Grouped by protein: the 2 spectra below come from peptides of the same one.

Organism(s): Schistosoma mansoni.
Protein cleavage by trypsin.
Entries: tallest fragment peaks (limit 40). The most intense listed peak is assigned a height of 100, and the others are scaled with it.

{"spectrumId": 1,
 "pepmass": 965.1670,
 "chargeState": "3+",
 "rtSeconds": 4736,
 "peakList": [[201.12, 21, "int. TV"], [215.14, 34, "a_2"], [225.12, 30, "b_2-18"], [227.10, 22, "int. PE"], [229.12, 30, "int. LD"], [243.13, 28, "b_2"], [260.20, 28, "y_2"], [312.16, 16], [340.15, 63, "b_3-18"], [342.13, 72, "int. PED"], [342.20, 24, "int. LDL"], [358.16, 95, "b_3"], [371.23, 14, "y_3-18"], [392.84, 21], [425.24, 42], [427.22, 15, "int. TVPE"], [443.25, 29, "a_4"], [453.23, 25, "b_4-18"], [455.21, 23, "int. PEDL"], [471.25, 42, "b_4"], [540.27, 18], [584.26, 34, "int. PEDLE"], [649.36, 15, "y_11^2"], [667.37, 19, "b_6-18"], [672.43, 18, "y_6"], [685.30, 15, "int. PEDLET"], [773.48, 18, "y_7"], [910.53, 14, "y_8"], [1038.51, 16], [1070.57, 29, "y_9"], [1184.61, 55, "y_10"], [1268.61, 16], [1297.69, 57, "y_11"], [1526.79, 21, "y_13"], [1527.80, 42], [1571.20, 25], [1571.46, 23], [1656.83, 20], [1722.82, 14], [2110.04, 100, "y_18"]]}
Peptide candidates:
* ELDLITVPEDLETQLNC[Carbamidomethyl]HTGLLEIK | 0.99

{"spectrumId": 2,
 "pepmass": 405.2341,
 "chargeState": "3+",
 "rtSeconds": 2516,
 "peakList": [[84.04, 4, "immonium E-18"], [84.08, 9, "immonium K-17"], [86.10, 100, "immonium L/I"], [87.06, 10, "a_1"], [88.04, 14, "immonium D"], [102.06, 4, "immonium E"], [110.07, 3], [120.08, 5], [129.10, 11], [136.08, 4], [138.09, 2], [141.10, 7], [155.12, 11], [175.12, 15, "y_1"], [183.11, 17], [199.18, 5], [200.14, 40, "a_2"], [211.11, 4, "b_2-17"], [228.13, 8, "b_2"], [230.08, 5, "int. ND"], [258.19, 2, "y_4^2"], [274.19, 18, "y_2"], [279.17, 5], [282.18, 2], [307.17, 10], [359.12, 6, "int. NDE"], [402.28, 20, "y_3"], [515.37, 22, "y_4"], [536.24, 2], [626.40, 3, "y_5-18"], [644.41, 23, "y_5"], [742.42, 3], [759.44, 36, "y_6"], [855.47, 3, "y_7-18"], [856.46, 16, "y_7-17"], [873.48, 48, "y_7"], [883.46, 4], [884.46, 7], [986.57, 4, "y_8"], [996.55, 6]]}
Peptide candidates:
* NLINDELKVR | 0.99

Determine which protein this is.
TGc domain-containing protein (A0A5K4F232).

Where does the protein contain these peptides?
NLINDELKVR (162-171), ELDLITVPEDLETQLNCHTGLLEIK (554-578).

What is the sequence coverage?
4% (35 of 917 residues).